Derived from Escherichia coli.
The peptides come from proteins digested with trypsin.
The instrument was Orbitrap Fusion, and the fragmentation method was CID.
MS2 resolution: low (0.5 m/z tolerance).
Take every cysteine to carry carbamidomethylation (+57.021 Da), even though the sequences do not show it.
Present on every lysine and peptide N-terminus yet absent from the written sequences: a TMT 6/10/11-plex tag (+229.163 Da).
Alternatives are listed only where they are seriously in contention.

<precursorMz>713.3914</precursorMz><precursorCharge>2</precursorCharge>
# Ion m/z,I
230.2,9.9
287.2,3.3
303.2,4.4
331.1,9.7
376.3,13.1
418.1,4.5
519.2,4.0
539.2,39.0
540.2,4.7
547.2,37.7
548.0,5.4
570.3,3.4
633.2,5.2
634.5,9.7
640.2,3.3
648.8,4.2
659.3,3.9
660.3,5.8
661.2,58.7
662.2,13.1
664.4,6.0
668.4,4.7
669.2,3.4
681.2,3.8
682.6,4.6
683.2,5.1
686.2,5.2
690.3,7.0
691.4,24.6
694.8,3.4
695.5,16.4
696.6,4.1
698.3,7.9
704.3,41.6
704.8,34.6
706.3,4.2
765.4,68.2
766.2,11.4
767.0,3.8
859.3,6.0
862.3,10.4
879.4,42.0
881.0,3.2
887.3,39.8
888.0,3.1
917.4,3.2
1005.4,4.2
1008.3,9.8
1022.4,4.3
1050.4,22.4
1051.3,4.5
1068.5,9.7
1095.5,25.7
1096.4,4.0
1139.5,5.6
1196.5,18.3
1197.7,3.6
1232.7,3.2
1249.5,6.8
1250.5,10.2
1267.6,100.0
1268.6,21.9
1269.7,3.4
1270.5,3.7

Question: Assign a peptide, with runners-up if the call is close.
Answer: {"TSENPEYK": "firm, 99%"}

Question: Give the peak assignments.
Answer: 376.3 is y1 | 539.2 is y2 | 668.4 is y3 | 765.4 is y4 | 879.4 is y5 | 1008.3 is y6 | 1095.5 is y7 | 331.1 is b1 | 418.1 is b2 | 547.2 is b3 | 661.2 is b4 | 887.3 is b6 | 1050.4 is b7 | 862.3 is y5-NH3 | 303.2 is a1 | 519.2 is a3 | 633.2 is a4 | 1022.4 is a7 | 704.3 is precursor-H2O(2+) | 540.2 is y2+i | 662.2 is b4+i | 766.2 is y4+i | 1051.3 is b7+i | 1096.4 is y7+i

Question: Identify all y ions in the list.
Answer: y1, y2, y3, y4, y5, y6 and y7.

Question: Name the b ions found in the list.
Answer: b1, b2, b3, b4, b6 and b7.

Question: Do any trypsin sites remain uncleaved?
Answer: No missed cleavages.